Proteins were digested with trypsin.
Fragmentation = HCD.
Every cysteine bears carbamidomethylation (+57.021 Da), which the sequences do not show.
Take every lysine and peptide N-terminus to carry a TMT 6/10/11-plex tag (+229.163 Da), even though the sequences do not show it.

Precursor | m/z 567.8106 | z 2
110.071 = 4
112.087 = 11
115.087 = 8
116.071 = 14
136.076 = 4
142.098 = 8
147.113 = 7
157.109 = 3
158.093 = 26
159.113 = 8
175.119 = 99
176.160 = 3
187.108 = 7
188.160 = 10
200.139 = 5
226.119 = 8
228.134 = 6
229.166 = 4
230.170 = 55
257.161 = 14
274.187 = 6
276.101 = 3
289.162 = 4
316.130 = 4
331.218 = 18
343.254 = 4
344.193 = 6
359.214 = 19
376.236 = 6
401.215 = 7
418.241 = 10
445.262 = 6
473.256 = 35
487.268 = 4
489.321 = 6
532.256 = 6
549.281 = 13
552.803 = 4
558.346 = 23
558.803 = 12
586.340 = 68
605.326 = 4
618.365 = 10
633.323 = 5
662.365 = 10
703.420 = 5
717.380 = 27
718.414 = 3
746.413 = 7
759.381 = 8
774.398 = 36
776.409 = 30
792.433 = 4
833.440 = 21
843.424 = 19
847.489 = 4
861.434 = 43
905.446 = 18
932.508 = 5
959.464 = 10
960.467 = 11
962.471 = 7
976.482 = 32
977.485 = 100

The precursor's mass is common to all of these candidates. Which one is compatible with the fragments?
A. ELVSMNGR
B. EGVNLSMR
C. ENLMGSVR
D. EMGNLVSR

C, that is, ENLMGSVR. Match counts for b and y ions: 3 for A, 3 for B, 12 for C and 4 for D.

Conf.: 99%
Explained peaks:
m/z 112.087: immonium R-NH3
m/z 157.109: y1-H2O
m/z 158.093: y1-NH3
m/z 159.113: internal-SV-CO
m/z 175.119: y1
m/z 187.108: internal-SV
m/z 200.139: internal-NL-CO
m/z 228.134: internal-NL
m/z 230.170: tag ion
m/z 257.161: y2-NH3
m/z 274.187: y2
m/z 276.101: internal-MGS
m/z 331.218: a1
m/z 344.193: y3-NH3
m/z 359.214: b1
m/z 401.215: y4-NH3
m/z 418.241: y4
m/z 445.262: a2
m/z 473.256: b2
m/z 532.256: y5-NH3
m/z 549.281: y5
m/z 558.346: a3
m/z 558.803: prec-H2O++
m/z 586.340: b3
m/z 662.365: y6
m/z 717.380: b4
m/z 759.381: y7-NH3
m/z 774.398: b5
m/z 776.409: y7
m/z 833.440: a6
m/z 843.424: b6-H2O
m/z 861.434: b6